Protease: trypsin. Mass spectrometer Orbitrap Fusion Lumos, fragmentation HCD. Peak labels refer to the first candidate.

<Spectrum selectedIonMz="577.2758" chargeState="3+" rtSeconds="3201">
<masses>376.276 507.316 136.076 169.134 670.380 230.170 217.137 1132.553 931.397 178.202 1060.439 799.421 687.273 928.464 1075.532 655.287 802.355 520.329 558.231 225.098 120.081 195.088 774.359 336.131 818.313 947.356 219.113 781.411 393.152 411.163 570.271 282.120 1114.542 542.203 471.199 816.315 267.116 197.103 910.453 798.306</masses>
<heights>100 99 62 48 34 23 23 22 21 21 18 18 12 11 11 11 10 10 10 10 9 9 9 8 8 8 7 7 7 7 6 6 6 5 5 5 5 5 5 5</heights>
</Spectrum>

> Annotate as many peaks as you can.
120.08: imm(F) | 136.08: imm(Y) | 195.09: internal-HG | 197.10: internal-SH-CO | 217.14: a2 | 225.10: internal-SH | 230.17: whole tag | 282.12: internal-SHG | 376.28: y1 | 411.16: internal-ESHG | 471.20: internal-HGFE | 507.32: y2 | 655.29: b6 | 670.38: y3 | 774.36: a7 | 781.41: y4-H2O | 799.42: y4 | 802.36: b7 | 910.45: y5-H2O | 928.46: y5 | 931.40: b8 | 1060.44: b9 | 1075.53: y6 | 1114.54: y7-H2O | 1132.55: y7

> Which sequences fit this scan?
LMESHGFEEYMK(+229.16) (confident, 99%)

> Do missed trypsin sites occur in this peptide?
None.

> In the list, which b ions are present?
b6, b7, b8 and b9.